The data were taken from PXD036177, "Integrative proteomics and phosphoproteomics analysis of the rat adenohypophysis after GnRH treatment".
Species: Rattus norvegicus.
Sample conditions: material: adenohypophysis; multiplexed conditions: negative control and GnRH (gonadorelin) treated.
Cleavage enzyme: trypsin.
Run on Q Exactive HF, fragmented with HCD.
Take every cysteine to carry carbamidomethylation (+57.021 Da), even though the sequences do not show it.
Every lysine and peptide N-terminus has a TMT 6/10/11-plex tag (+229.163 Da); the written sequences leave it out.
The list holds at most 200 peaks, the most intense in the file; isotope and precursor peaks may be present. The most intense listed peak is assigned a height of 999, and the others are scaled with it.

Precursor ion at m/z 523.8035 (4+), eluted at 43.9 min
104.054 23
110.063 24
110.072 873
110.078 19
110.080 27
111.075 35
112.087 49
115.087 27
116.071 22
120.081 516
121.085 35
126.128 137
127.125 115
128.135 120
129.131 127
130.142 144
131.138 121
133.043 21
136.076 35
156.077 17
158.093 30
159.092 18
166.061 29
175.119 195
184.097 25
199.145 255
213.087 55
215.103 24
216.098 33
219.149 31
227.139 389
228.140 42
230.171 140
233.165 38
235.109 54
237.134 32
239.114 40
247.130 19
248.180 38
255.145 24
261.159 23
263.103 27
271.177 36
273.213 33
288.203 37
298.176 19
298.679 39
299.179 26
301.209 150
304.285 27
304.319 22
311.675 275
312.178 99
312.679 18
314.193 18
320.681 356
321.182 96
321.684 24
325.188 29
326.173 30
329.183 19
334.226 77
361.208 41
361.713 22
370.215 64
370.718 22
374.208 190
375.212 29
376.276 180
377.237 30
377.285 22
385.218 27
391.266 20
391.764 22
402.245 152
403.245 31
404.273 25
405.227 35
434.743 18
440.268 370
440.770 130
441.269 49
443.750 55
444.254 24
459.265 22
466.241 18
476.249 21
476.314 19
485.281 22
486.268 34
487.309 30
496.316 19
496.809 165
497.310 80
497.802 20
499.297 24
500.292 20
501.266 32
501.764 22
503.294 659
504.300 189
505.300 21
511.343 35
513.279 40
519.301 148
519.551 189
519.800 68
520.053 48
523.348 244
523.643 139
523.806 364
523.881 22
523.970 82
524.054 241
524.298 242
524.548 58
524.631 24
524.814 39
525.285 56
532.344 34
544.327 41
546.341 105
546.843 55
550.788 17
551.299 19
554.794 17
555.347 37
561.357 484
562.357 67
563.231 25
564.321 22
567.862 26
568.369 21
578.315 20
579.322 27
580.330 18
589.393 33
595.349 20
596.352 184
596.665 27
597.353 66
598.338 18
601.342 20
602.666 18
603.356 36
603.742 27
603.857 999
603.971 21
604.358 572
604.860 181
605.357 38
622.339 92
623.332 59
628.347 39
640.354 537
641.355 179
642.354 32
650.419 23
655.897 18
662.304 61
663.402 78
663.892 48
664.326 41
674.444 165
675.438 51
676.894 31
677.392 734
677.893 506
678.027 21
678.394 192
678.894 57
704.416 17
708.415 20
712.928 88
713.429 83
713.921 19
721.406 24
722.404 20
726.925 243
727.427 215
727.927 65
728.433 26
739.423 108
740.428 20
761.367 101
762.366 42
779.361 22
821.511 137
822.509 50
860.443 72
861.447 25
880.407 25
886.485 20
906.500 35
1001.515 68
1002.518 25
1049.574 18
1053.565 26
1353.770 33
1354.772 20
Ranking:
1) APIRPDIVN[Deamidated]FVHTNLR, probability 0.99
Mods: deamidation on N9; Molecular formula: C92[13C]4H155N26[15N]O25; Explained intensity: 70%; Bonds covered: 13 of 15; Measured neutral mass: 2091.185 Da
Explained peaks: 110.07 Imm-H, 111.08 Imm-H iso1, 112.09 Imm-R-NH3, 120.08 Imm-F, 121.09 Imm-F iso1, 126.13 tag reporter, 127.13 tag reporter, 128.14 tag reporter, 129.13 tag reporter, 130.14 tag reporter, 131.14 tag reporter, 158.09 y1-NH3, 175.12 y1, 213.09 internal PD, 215.10 internal VN[Deamidated], 216.10 internal TN, 230.17 cleaved tag, 235.11 internal N[Deamidated]F-CO, 237.13 internal VH, 239.11 internal HT, 263.10 internal N[Deamidated]F, 271.18 y2-NH3, 273.21 a1, 288.20 y2, 301.21 b1, 311.68 y5-H2O 2+, 312.18 y5-H2O 2+ iso1, 312.68 y5-H2O 2+ iso2, 320.68 y5 2+, 321.18 y5 2+ iso1, 321.68 y5 2+ iso2, 326.17 internal PDI, 329.18 internal TNL, 334.23 b4 2+, 361.21 y6-H2O 2+, 361.71 y6-H2O 2+ iso1, 370.22 y6 2+, 370.72 y6 2+ iso1, 385.22 y3-NH3, 402.25 y3, 403.25 y3 iso1, 405.23 y10 3+, 434.74 y7-H2O 2+, 440.27 b6 2+, 440.77 b6 2+ iso1, 441.27 b6 2+ iso2, 443.75 y7 2+, 444.25 y7 2+ iso1, 466.24 internal HTNL, 485.28 y4-H2O, 486.27 y4-NH3, 496.81 b7 2+, 497.31 b7 2+ iso1, 501.27 y8 2+, 501.76 y8 2+ iso1, 503.29 y4, 504.30 y4 iso1, 505.30 y4 iso2, 511.34 b3, 519.30 precursor-H2O 4+, 519.55 precursor-NH3 4+, 519.80 precursor-NH3 4+ iso1, 520.05 precursor-NH3 4+ iso2, 523.81 precursor 4+, 524.05 precursor 4+ iso1, 546.34 b8 2+, 546.84 b8 2+ iso1, 564.32 b13 3+, 579.32 internal PIRPD, 580.33 internal PIRPD iso1, 595.35 b9-NH3 2+, 598.34 y10-H2O 2+, 603.86 b9 2+, 604.36 b9 2+ iso1, 604.86 b9 2+ iso2, 605.36 b9 2+ iso3, 622.34 y5-H2O, 623.33 y5-NH3, 640.35 y5, 641.36 y5 iso1, 642.35 y5 iso2, 650.42 b4-NH3, 677.39 b10 2+, 677.89 b10 2+ iso1, 678.39 b10 2+ iso2, 678.89 b10 2+ iso3, 721.41 y6-H2O, 722.40 y6-H2O iso1, 726.93 b11 2+, 727.43 b11 2+ iso1, 727.93 b11 2+ iso2, 728.43 b11 2+ iso3, 739.42 y6, 740.43 y6 iso1, 886.49 y7, 1001.52 y8, 1002.52 y8 iso1, 1353.77 b10, 1354.77 b10 iso1